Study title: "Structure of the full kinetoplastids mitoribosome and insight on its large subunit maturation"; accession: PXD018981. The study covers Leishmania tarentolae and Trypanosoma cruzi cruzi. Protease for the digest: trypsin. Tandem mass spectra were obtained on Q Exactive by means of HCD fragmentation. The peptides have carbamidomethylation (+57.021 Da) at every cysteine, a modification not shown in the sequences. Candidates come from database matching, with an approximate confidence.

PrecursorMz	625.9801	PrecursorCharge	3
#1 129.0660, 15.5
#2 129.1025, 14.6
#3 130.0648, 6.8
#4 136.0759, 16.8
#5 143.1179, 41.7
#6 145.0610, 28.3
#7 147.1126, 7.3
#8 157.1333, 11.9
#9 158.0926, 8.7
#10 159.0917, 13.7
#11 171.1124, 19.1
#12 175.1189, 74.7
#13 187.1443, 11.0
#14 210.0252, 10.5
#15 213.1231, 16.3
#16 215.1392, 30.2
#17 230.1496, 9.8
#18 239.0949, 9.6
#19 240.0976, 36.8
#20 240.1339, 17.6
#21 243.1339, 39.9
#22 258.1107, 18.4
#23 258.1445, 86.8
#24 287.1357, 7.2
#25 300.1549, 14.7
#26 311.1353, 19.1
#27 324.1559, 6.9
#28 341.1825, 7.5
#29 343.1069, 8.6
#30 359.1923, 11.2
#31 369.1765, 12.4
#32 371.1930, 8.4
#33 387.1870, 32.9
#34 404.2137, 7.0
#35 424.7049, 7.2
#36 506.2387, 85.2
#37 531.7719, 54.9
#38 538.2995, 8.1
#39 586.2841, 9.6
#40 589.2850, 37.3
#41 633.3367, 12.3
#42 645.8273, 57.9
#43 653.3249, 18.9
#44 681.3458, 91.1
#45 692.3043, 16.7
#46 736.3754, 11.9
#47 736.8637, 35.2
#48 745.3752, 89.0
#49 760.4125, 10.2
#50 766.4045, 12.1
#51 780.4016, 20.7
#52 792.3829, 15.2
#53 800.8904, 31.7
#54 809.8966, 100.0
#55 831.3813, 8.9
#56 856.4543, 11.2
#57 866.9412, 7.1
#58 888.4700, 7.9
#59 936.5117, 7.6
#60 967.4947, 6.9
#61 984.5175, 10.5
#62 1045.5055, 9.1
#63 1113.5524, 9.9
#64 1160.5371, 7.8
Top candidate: SGLEQALDTLRADAMER
Assignment confidence: 99%
Also possible: nothing close
PTMs: none
Elemental formula: C76H130N24O29S
Precursor error: +1.5 ppm
Share of listed intensity explained: 79%
Bonds covered: 12 of 16
Stretches of unproven order: S1-G2, T9-L10, A14-E16
Assignments:
| m/z | ion |
|---|---|
| 175.1189 | y1 |
| 506.2387 | y4 |
| 311.1353 | y5(2+) |
| 692.3043 | y6 |
| 424.7049 | y7(2+) |
| 531.7719 | y9(2+) |
| 589.2850 | y10(2+) |
| 645.8273 | y11(2+) |
| 681.3458 | y12(2+) |
| 745.3752 | y13(2+) |
| 809.8966 | y14(2+) |
| 145.0610 | b2 |
| 258.1445 | b3 |
| 387.1870 | b4 |
| 586.2841 | b6 |
| 158.0926 | y1-17 |
| 287.1357 | y2-17 |
| 831.3813 | y7-17 |
| 1045.5055 | y9-17 |
| 1160.5371 | y10-17 |
| 736.3754 | y13-18(2+) |
| 736.8637 | y13-17(2+) |
| 800.8904 | y14-18(2+) |
| 240.1339 | b3-18 |
| 369.1765 | b4-18 |
| 230.1496 | a3 |
| 359.1923 | a4 |
| 143.1179 | internal-GL-28 |
| 171.1124 | internal-GL |
| 187.1443 | internal-TL-28 |
| 215.1392 | internal-TL |
| 240.0976 | internal-EQ-18 |
| 243.1339 | internal-LE |
| 258.1107 | internal-EQ |
| 300.1549 | internal-GLE |
| 371.1930 | internal-LEQ |
Probable co-eluting peptide: RSIEFFPLQCALLQR (3+), giving b5 633.3367, y6 760.4125, b6 780.4016, y7 888.4700